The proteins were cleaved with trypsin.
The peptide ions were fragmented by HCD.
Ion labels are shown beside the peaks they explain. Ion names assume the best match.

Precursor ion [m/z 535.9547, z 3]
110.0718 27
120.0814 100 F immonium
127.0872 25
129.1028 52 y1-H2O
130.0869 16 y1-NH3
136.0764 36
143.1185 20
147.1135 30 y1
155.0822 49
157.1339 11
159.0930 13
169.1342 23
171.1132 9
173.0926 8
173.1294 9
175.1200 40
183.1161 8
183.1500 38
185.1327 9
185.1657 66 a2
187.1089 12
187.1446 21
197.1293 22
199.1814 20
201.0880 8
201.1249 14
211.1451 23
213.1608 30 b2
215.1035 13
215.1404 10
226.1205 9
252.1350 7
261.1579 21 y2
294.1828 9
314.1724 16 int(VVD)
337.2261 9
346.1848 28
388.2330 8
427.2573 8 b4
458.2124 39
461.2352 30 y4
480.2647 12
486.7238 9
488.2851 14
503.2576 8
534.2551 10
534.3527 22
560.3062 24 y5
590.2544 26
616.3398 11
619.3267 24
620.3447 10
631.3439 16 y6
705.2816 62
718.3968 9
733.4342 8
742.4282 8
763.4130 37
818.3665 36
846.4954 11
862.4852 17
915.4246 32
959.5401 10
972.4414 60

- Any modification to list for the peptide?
  No modifications to list.

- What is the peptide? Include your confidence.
  LVVDVFSNTAVAENK (prob. 99%)

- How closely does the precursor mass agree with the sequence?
  The computed m/z is 535.9543; the error is therefore +0.8 ppm.

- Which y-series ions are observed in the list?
  y1, y2, y4, y5 and y6.

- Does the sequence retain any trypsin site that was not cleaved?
  It has none.